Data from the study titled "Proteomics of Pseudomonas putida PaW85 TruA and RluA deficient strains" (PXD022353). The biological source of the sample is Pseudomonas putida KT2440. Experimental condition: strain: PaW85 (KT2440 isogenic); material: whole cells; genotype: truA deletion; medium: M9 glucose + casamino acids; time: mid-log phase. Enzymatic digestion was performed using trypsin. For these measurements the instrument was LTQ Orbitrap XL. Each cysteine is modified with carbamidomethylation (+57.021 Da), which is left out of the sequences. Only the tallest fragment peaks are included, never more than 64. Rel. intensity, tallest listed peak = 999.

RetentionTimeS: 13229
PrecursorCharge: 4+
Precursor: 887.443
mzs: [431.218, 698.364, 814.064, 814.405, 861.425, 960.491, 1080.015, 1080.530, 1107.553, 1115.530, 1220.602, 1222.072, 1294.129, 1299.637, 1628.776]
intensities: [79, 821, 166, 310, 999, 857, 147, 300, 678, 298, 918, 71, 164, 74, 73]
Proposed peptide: HYLGLNYVFPIASDQSLTLDFNGYKSDINNK [0.90]
Mods: none | Calculated mass: 3545.7467 Da | Matched intensity: 94% | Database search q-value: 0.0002 | Taxon: Pseudomonas putida | Residues the ladder does not order: H1-N6, P10-I11, S13-L17, T18-D20, F21-K31
Matched peaks:
b7 861.425
y22²⁺ 1220.602
b8 960.491
b6 698.364
b9 1107.553
y22³⁺+i 814.405
y20²⁺ 1115.530
y22³⁺ 814.064
y23²⁺ 1294.129
y19²⁺ 1080.015
b7²⁺ 431.218
y11 1299.637
y14 1628.776